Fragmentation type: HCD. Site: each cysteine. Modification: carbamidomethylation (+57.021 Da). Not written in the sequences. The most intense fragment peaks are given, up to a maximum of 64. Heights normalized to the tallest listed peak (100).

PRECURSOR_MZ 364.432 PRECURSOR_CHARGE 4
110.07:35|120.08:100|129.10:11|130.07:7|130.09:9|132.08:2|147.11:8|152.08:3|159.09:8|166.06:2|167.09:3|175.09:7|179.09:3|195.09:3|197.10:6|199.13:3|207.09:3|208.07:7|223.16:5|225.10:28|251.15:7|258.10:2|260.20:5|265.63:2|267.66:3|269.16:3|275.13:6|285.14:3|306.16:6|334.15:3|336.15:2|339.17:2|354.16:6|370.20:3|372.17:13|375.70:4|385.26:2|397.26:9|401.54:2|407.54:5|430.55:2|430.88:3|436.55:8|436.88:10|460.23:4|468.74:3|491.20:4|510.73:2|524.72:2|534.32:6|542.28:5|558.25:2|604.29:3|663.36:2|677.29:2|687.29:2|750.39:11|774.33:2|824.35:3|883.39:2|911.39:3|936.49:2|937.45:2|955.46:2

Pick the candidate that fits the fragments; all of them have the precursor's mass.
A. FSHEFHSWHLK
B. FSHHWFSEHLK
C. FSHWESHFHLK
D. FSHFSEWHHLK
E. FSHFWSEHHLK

The answer is E.

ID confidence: 99%
Labelled peaks: 147.11 y1; 260.20 y2; 397.26 y3; 199.13 y3²⁺; 534.32 y4; 267.66 y4²⁺; 663.36 y5; 750.39 y6; 375.70 y6²⁺; 468.74 y7²⁺; 542.28 y8²⁺; 407.54 y9³⁺; 436.55 y10³⁺; 372.17 b3; 129.10 y1-H2O; 130.09 y1-NH3; 460.23 y7-NH3²⁺; 354.16 b3-H2O; 774.33 b6-H2O; 197.10 internal SH-CO; 207.09 internal SH-H2O; 223.16 internal HL-CO; 225.10 internal SH; 251.15 internal HL; 275.13 internal HH; 285.14 internal HF; 306.16 internal FW-CO; 334.15 internal FW; 491.20 internal SEHH; 558.25 internal SHFW; 110.07 immonium H; 120.08 immonium F; 159.09 immonium W; 436.88 y10³⁺ 13C